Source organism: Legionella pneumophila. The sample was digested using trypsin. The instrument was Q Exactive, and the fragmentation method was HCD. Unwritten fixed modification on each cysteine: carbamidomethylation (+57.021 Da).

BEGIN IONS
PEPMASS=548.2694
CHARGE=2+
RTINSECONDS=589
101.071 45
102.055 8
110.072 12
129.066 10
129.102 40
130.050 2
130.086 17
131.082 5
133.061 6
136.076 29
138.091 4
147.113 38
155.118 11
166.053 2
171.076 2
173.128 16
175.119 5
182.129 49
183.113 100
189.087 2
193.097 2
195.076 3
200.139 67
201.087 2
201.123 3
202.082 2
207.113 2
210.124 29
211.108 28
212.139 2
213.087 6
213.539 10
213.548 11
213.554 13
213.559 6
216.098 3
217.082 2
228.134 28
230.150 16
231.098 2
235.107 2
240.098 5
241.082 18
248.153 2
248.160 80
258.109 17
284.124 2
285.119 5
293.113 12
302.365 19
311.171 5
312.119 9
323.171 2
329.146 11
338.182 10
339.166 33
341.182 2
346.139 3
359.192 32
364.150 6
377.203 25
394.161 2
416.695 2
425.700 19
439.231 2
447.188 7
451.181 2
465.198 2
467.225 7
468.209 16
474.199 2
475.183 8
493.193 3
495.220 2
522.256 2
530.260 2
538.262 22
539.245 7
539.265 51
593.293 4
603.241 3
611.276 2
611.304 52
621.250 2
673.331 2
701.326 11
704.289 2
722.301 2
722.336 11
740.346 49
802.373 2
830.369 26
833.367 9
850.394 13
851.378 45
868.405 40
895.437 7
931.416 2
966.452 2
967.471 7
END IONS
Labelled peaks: [(101.071, "a1"), (102.055, "imm(E)"), (129.102, "y1-H2O"), (130.086, "y1-NH3"), (136.076, "imm(Y)"), (147.113, "y1"), (200.139, "a2"), (201.087, "int. EA"), (207.113, "int. AY-CO"), (210.124, "b2-H2O"), (211.108, "b2-NH3"), (213.087, "int. ET-H2O"), (228.134, "b2"), (230.150, "y2-H2O"), (231.098, "int. ET"), (235.107, "int. AY"), (240.098, "int. QE-H2O"), (248.160, "y2"), (258.109, "int. QE"), (293.113, "int. YE"), (329.146, "int. QEA"), (338.182, "b3-H2O"), (339.166, "b3-NH3"), (346.139, "int. EAY-H2O"), (359.192, "y3-H2O"), (364.150, "int. EAY"), (377.203, "y3"), (394.161, "int. YET"), (425.700, "y7-H2O++"), (465.198, "int. AYET"), (467.225, "b4-H2O"), (468.209, "b4-NH3"), (493.193, "int. EAYE"), (522.256, "y4-H2O"), (538.262, "b5-H2O"), (539.245, "b5-NH3"), (539.265, "p-H2O++"), (593.293, "y5-H2O"), (611.304, "y5"), (701.326, "b6-H2O"), (722.336, "y6-H2O"), (740.346, "y6"), (830.369, "b7-H2O"), (850.394, "y7-H2O"), (851.378, "y7-NH3"), (868.405, "y7"), (931.416, "b8-H2O"), (967.471, "y8")]
Interpretation: QVQEAYETK (confidence 99%)
Modifications: none; Elemental formula: C47H74N12O18; Backbone bonds with an ion: 7 of 8; Precursor neutral mass: 1094.524 Da; Order not shown by the fragments: A5-Y6